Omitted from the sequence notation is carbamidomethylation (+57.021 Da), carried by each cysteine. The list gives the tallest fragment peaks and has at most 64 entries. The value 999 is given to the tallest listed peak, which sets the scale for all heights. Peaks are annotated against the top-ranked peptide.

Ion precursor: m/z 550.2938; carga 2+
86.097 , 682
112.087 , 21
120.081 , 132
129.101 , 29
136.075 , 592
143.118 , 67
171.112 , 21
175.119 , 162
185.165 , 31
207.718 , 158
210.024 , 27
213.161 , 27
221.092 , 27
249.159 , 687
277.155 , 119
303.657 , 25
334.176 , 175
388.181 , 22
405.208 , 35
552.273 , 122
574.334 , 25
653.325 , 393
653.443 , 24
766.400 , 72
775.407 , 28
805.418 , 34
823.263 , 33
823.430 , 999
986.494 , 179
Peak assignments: 175.119 is y1 +R, 405.208 is y3 +TE, 552.273 is y4 +F, 653.325 is y5 +T, 823.430 is y7 +GL, 986.494 is y8 +Y, 277.155 is b2 +LY, 334.176 is b3 +G, 388.181 is y3-NH3, 805.418 is y7-H2O, 249.159 is a2, 143.118 is internal-GL-CO, 171.112 is internal-GL, 221.092 is internal-YG, 86.097 is L/I immonium, 112.087 is R-NH3 immonium, 120.081 is F immonium, 136.075 is Y immonium
Best match: LYGLTFTER (prob. 99%)
PTMs: none
Explained intensity: 90%
Cleavages seen: 7 of 8
Precursor neutral mass: 1098.573 Da

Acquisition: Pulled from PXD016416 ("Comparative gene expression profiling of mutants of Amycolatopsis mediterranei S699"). The material is from Amycolatopsis mediterranei S699. Experimental condition: material: cells. The peptides result from digestion with trypsin. Analysis was carried out on Q Exactive.